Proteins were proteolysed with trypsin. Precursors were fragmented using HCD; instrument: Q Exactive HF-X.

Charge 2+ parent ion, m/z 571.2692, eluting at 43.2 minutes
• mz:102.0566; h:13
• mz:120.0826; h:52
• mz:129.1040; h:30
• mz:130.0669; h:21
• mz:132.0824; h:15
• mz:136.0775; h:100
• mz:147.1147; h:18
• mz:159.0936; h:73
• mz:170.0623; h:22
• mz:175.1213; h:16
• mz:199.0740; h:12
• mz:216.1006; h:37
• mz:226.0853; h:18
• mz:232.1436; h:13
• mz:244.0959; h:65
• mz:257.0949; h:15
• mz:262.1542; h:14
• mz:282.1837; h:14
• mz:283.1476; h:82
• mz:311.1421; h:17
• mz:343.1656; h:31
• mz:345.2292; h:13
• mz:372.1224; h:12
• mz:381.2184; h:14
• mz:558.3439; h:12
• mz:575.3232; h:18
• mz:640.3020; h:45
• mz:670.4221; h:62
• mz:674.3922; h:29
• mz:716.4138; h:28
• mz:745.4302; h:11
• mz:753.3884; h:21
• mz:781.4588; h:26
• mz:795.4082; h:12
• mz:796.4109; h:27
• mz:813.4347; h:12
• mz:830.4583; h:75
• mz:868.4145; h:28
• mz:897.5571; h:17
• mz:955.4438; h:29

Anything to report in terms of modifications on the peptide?
No, none.

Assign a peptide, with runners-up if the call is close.
1. WSDIGSDFSK, 0.99

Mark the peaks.
immonium W 159.0936, immonium F 120.0826, y6 640.3020, y1-H2O 129.1040, y9 955.4438, y8 868.4145, y7 753.3884, y1 147.1147, y3 381.2184
Another precursor seems to contribute: YFNGTNVLGR [z=2] - y1 175.1213, y2 232.1436, b2 311.1421, y3 345.2292, y5 558.3439, y7 716.4138, y8 830.4583